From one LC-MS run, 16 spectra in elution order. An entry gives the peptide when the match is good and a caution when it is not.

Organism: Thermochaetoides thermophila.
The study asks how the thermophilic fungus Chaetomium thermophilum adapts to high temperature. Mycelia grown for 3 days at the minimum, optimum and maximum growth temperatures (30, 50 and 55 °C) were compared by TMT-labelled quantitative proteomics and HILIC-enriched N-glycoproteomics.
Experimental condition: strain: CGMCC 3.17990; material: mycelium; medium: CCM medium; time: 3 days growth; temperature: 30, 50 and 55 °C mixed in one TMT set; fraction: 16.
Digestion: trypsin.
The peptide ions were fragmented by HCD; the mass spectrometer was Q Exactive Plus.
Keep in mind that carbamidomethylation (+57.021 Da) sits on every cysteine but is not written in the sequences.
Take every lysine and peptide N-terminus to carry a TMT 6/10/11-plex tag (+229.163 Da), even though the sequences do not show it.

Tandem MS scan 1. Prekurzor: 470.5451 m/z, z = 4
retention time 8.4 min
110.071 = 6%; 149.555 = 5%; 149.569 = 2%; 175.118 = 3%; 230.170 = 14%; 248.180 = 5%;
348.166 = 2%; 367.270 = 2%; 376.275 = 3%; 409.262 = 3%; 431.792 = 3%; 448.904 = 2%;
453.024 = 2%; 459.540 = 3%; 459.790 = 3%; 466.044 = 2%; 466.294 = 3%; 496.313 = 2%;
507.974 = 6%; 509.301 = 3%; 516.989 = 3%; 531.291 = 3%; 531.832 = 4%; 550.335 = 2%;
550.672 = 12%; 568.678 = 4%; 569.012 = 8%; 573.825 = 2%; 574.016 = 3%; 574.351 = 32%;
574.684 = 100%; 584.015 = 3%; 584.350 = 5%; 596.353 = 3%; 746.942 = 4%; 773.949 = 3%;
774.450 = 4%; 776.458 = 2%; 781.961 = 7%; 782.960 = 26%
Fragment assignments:
376.275	y1 +K
367.270	y2²⁺ +K
431.792	y3²⁺ +E
496.313	y4²⁺ +E
531.832	y5²⁺ +A
596.353	y6²⁺ +E
516.989	y7³⁺ +K
409.262	b3²⁺ +TKE
509.301	b5²⁺ +AE
573.825	b6²⁺ +E
466.044	precursor-H2O⁴⁺
466.294	precursor-NH3⁴⁺
230.170	cleaved tag
Likeliest peptide: TKEAEEKK, 90%

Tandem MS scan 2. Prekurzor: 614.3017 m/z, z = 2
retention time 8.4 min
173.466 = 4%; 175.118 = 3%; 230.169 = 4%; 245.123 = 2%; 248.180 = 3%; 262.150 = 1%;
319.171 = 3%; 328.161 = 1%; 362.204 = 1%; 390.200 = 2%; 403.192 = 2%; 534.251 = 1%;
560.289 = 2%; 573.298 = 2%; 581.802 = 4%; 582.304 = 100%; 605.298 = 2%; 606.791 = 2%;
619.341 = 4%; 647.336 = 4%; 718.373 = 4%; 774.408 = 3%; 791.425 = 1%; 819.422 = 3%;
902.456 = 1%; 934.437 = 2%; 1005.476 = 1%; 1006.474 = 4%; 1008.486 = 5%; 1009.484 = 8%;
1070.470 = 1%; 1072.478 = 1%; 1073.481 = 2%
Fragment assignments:
175.118	y1 +R
262.150	y2 +S
390.200	b1 +C
534.251	b3 +SG
647.336	b4 +I
718.373	b5 +A
819.422	b6 +T
245.123	y2-NH3
774.408	y8-CH4SO
902.456	b7-CH4SO
362.204	a1
619.341	a4
791.425	a6
582.304	precursor-CH4SO²⁺
605.298	precursor-H2O²⁺
230.169	cleaved tag
Likeliest peptide: CSGIATM(+15.99)SR, 90%

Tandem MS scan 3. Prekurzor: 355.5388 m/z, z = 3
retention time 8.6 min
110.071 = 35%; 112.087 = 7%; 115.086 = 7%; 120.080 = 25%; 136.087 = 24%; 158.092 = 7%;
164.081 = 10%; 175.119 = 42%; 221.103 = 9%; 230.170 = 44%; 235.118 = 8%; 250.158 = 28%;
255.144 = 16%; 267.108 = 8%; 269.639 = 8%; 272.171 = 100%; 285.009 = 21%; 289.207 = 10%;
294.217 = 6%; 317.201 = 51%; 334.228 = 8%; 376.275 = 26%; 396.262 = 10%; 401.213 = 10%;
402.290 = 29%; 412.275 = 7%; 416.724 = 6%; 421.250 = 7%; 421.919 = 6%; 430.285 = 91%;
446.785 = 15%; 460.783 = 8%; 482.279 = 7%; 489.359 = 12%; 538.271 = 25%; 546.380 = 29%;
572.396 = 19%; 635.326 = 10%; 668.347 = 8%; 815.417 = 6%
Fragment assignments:
175.119	y1 +R
272.171	y2 +P
401.213	y3 +E
538.271	y4 +H
269.639	y4²⁺
635.326	y5 +P
317.201	b1 +S
430.285	b2 +I
158.092	y1-NH3
255.144	y2-NH3
412.275	b2-H2O
289.207	a1
402.290	a2
235.118	PH internal
267.108	HE internal
110.071	imm(H)
112.087	imm(R-NH3)
230.170	cleaved tag
Likeliest peptide: SIPHEPR, 99%

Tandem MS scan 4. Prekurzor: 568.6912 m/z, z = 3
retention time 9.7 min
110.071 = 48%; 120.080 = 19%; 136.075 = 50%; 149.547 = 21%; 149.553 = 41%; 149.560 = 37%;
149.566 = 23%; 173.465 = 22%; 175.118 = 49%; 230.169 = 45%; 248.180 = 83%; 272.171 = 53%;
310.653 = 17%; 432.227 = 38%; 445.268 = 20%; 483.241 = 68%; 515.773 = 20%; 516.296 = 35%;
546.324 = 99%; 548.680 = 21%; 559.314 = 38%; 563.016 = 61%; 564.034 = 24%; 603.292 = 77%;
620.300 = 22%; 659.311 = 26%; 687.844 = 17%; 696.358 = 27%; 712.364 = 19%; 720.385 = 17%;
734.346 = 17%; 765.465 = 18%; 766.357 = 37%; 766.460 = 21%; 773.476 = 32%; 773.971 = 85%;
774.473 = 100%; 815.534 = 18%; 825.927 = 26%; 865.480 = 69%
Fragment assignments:
175.118	y1 +R
445.268	y5²⁺
559.314	y7²⁺ +VE
815.534	b3 +KVE
765.465	b7²⁺
563.016	precursor-NH3³⁺
230.169	cleaved tag
Likeliest peptide: KVEEEVKR, 90%

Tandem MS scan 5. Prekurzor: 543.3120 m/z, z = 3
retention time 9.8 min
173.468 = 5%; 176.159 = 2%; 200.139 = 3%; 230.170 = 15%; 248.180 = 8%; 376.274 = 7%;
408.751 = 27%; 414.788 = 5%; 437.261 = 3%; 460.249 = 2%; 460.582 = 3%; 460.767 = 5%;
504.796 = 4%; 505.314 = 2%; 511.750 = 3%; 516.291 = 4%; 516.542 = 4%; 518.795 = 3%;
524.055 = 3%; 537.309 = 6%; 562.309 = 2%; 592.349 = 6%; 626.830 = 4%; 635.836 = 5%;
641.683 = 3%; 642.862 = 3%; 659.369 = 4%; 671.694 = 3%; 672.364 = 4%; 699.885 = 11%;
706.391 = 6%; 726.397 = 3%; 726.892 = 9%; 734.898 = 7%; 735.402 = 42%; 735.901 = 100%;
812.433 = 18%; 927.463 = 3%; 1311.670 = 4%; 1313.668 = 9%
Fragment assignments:
376.274	y1 +K
505.314	y2 +E
592.349	y3 +S
812.433	y5 +GY
927.463	y6 +D
642.862	y7²⁺ +K
408.751	b3²⁺ +NKD
437.261	b4²⁺ +G
518.795	b5²⁺ +Y
562.309	b6²⁺ +S
626.830	b7²⁺ +E
537.309	precursor-H2O³⁺
230.170	cleaved tag
Likeliest peptide: NKDGYSEK, 99%

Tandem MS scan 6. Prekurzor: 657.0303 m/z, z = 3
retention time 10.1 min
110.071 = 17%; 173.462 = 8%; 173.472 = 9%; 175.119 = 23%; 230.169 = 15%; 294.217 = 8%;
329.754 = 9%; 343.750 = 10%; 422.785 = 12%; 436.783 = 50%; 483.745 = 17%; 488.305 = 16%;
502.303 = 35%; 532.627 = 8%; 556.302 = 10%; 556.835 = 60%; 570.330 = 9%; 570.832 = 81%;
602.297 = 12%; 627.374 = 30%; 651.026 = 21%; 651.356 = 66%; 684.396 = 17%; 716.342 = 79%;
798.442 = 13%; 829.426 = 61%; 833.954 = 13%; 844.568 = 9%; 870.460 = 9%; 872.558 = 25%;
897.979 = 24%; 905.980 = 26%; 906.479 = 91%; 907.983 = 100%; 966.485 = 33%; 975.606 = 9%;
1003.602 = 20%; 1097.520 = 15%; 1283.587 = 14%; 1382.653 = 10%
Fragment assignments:
175.119	y1 +R
602.297	y5
716.342	y6 +N
829.426	y7 +I
966.485	y8 +H
483.745	y8²⁺
1097.520	y9 +M
1283.587	y11 +GE
1382.653	y12 +V
294.217	b1²⁺ +K
343.750	b2²⁺ +V
872.558	b4 +GE
436.783	b4²⁺
1003.602	b5 +M
502.303	b5²⁺
570.832	b6²⁺ +H
627.374	b7²⁺ +I
684.396	b8²⁺ +N
798.442	b10²⁺ +NN
833.954	b11²⁺ +A
897.979	b12²⁺ +Q
844.568	a4
975.606	a5
651.026	precursor-H2O³⁺
651.356	precursor-NH3³⁺
110.071	imm(H)
230.169	cleaved tag
Likeliest peptide: KVGEMHINNNAQR, 99%

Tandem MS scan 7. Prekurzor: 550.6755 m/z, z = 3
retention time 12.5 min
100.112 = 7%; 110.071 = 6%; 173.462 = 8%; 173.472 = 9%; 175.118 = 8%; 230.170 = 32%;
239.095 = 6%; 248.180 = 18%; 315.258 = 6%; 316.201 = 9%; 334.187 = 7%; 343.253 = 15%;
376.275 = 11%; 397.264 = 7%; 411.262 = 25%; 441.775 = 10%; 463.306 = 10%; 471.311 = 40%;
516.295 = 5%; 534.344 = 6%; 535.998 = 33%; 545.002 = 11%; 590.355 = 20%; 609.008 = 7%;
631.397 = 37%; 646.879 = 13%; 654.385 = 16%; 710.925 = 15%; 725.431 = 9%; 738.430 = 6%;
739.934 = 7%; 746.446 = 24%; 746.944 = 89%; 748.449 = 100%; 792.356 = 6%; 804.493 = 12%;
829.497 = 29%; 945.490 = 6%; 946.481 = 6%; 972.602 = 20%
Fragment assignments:
376.275	y1 +K
463.306	y2 +S
534.344	y3 +A
631.397	y4 +P
316.201	y4²⁺
829.497	y6 +PT
590.355	y9²⁺ +PPR
654.385	y10²⁺ +Q
343.253	b1 +L
471.311	b2 +Q
411.262	b5²⁺ +PPR
804.493	b5-NH3
315.258	a1
545.002	precursor-NH3³⁺
230.170	cleaved tag
Likeliest peptide: LQPPRPTPASK, 99%

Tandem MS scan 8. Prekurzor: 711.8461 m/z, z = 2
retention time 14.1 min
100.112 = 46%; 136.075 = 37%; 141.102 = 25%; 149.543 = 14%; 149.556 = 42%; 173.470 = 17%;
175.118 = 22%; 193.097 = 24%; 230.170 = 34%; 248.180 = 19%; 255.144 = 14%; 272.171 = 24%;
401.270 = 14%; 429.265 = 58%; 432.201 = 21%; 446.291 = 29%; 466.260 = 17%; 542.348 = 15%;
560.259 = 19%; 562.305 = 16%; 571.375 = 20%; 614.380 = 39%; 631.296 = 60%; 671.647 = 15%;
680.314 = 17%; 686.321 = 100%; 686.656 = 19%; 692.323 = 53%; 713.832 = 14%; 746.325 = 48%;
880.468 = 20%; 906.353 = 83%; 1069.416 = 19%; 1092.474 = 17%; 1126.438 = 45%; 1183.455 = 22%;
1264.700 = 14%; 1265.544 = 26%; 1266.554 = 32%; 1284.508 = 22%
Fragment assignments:
175.118	y1 +R
1092.474	y9
136.075	imm(Y)
230.170	cleaved tag
Likeliest peptide: TYNASYTMSR, 60%; anything else, 40%

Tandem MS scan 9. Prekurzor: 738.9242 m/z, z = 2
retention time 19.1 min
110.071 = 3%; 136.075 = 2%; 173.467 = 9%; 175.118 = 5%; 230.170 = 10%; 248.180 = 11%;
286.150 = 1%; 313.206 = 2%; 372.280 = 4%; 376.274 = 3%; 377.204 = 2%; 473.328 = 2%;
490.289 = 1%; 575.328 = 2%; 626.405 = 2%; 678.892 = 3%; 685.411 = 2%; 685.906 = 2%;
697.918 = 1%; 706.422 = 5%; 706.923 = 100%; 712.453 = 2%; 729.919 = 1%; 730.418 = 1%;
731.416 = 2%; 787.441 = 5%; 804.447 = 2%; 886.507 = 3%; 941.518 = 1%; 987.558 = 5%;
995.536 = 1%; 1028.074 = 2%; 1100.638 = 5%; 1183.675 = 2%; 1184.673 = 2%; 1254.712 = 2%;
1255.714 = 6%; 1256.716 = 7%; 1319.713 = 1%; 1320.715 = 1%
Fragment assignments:
175.118	y1 +R
730.418	y7
787.441	y8 +G
886.507	y9 +V
987.558	y10 +T
1100.638	y11 +I
377.204	b1 +M(+15.99)
490.289	b2 +I
804.447	b6
286.150	y2-NH3
626.405	b4-CH4SO
706.923	precursor-CH4SO²⁺
729.919	precursor-H2O²⁺
230.170	cleaved tag
Likeliest peptide: M(+15.99)ITVGGVGTLQR, 90%

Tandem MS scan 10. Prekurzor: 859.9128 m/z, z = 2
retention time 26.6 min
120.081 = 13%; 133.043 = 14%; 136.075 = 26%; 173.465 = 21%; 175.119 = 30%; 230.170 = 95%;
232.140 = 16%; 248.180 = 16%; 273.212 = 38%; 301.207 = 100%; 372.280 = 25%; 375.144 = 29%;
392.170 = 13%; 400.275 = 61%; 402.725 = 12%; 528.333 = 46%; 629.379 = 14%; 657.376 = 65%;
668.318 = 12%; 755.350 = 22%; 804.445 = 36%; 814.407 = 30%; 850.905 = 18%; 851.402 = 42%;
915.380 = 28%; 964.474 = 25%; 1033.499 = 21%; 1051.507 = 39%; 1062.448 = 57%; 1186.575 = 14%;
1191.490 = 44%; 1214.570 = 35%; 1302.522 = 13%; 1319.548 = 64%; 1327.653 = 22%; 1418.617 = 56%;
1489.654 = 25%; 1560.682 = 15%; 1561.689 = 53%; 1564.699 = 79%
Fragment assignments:
175.119	y1 +R
232.140	y2 +G
392.170	y3 +C
668.318	y5 +YL
755.350	y6 +S
915.380	y7 +C
1062.448	y8 +F
1191.490	y9 +E
1319.548	y10 +Q
1418.617	y11 +V
301.207	b1 +A
400.275	b2 +V
528.333	b3 +Q
657.376	b4 +E
804.445	b5 +F
964.474	b6 +C
1051.507	b7 +S
1214.570	b8 +Y
1327.653	b9 +L
375.144	y3-NH3
1302.522	y10-NH3
1033.499	b7-H2O
273.212	a1
372.280	a2
629.379	a4
1186.575	a8
850.905	precursor-H2O²⁺
851.402	precursor-NH3²⁺
120.081	imm(F)
133.043	imm(C(cam))
136.075	imm(Y)
230.170	cleaved tag
Likeliest peptide: AVQEFCSYLCGR, 99%

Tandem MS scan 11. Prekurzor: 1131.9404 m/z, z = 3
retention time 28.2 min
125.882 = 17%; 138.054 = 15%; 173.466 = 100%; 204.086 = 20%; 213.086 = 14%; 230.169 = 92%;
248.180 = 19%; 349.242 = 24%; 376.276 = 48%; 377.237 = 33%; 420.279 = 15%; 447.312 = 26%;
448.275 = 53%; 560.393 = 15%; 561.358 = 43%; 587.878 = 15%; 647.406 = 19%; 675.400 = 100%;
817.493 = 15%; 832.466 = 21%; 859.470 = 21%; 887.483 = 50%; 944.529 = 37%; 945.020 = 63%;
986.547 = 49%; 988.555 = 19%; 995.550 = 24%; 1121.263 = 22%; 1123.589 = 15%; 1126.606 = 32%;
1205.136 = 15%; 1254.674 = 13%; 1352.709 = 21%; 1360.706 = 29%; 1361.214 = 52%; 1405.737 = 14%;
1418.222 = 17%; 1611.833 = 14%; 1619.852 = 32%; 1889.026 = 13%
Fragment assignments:
376.276	y1 +K
447.312	y2 +A
560.393	y3 +L
817.493	y5 +EQ
587.878	y6²⁺ +K
944.529	y12²⁺
377.237	b1 +F
448.275	b2 +A
561.358	b3 +L
675.400	b4 +N
887.483	b6 +PD
986.547	b7 +V
1405.737	b11
349.242	a1
420.279	a2
647.406	a4
213.086	PD internal
230.169	cleaved tag
Likeliest peptide: FALNPDVFSGQTPQTEEEKEQLAK, 99%

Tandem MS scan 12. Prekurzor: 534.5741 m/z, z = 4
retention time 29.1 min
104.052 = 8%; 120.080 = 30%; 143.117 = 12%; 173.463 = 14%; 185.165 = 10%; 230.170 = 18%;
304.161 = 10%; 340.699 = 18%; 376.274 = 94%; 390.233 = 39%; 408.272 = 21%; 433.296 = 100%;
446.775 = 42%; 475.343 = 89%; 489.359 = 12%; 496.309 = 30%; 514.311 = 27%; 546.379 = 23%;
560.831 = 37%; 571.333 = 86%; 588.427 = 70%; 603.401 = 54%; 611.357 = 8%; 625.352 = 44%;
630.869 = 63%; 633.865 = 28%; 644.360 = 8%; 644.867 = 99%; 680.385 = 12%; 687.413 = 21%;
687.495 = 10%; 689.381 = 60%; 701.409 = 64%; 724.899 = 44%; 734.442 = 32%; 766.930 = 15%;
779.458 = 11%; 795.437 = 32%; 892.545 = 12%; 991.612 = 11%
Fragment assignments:
376.274	y1 +K
475.343	y2 +V
588.427	y3 +L
687.495	y4 +V
680.385	b4
340.699	b4²⁺
779.458	b5 +V
390.233	b5²⁺
892.545	b6 +L
446.775	b6²⁺
991.612	b7 +V
496.309	b7²⁺
560.831	b8²⁺ +E
625.352	b9²⁺ +E
689.381	b10²⁺ +Q
724.899	b11²⁺ +A
230.170	cleaved tag
Likeliest peptide: ALEHVLVEEQAVLVK, 99%

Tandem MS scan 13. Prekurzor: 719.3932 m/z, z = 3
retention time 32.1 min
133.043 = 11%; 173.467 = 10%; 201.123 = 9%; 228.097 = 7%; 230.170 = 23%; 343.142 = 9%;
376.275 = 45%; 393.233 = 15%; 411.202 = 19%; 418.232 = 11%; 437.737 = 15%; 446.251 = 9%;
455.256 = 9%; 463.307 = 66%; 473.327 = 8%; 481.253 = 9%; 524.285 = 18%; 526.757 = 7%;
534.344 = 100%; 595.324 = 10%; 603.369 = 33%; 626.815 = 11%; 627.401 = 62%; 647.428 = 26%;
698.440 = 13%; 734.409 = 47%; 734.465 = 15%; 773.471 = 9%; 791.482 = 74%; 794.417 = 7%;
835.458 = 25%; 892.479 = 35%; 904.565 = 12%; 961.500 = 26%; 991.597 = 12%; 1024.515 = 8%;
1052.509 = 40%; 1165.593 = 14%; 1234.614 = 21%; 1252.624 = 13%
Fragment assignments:
376.275	y1 +K
463.307	y2 +S
534.344	y3 +A
647.428	y4 +L
734.465	y5 +S
791.482	y6 +G
904.565	y7 +L
991.597	y8 +S
393.233	b1 +Y
603.369	b3 +PI
734.409	b4 +M
835.458	b5 +T
892.479	b6 +G
1052.509	b7 +C
1165.593	b8 +L
1252.624	b9 +S
773.471	y6-H2O
1234.614	b9-H2O
1024.515	a7
201.123	LS internal
133.043	imm(C(cam))
230.170	cleaved tag
Likeliest peptide: YPIMTGCLSLGSLASK, 90%

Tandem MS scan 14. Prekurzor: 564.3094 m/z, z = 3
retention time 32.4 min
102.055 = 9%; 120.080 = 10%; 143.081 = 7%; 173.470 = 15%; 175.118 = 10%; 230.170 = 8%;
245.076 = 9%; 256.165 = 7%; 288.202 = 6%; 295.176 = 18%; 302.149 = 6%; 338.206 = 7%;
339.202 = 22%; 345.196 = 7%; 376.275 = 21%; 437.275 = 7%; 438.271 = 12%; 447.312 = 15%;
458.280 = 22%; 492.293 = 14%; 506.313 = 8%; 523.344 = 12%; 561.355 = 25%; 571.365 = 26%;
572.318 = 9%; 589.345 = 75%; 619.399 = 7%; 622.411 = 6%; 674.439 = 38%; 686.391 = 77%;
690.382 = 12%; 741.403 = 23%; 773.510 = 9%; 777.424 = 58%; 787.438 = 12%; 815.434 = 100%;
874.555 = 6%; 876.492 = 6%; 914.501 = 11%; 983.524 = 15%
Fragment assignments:
175.118	y1 +R
288.202	y2 +L
492.293	y4 +GF
589.345	y5 +P
295.176	y5²⁺
777.424	y7 +ST
876.492	y8 +V
345.196	b1 +D
458.280	b2 +L
571.365	b3 +L
686.391	b4 +D
815.434	b5 +E
914.501	b6 +V
572.318	y5-NH3
983.524	b7-H2O
787.438	a5
245.076	DE internal
302.149	PGF internal
102.055	imm(E)
120.080	imm(F)
230.170	cleaved tag
Likeliest peptide: DLLDEVSTPGFLR, 99%

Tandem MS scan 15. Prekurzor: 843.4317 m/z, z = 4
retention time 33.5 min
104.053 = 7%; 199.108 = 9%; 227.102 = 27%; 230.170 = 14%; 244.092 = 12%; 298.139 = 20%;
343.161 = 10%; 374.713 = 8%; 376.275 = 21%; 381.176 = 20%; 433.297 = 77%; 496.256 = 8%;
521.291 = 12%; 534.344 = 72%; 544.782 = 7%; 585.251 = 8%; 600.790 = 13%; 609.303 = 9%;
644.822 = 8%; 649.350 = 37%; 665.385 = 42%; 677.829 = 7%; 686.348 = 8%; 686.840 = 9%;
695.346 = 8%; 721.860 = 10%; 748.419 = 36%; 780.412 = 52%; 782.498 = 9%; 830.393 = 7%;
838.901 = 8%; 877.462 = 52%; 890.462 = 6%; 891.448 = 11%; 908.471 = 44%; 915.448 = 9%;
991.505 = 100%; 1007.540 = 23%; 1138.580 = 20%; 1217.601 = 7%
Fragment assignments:
376.275	y1 +K
433.297	y2 +G
534.344	y3 +T
665.385	y4 +M
780.412	y5 +D
908.471	y6 +Q
1007.540	y7 +V
1138.580	y8 +M
521.291	b2 +YQ
649.350	b3 +Q
748.419	b4 +V
877.462	b5 +E
991.505	b6 +N
1217.601	b8 +PE
890.462	y6-H2O
891.448	y6-NH3
199.108	PE-CO internal
227.102	PE internal
244.092	EN internal
298.139	PEA internal
343.161	VEN internal
585.251	PEATAD internal
104.053	imm(M)
230.170	cleaved tag
Likeliest peptide: YQQVENPEATADTLGISSVMVQDMTGK, 90%

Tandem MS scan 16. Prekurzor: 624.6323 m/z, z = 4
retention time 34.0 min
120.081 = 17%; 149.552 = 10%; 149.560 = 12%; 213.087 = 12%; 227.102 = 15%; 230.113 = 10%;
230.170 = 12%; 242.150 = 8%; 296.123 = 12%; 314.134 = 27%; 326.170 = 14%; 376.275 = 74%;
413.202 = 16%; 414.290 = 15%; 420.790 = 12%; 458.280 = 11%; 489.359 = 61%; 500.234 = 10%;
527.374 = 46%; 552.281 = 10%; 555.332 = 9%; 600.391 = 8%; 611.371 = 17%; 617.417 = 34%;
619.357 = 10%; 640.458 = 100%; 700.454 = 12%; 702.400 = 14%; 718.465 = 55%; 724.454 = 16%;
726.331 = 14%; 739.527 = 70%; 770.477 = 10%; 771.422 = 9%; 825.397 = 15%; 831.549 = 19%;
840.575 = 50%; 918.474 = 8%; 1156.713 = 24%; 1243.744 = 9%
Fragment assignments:
376.275	y1 +K
489.359	y2 +L
617.417	y3 +Q
718.465	y4 +T
831.549	y5 +I
1156.713	y8 +PEV
1243.744	y9 +S
414.290	b2 +LA
527.374	b3 +I
640.458	b4 +L
739.527	b5 +V
840.575	b6 +T
600.391	y3-NH3
700.454	y4-H2O
213.087	PD internal
227.102	PE internal
230.113	TQ internal
242.150	QL internal
296.123	TPD-H2O internal
314.134	TPD internal
326.170	PEV internal
413.202	VTPD internal
500.234	PDTVS internal
230.170	cleaved tag
Likeliest peptide: LAILVTPDTVSPEVITQLK, 99%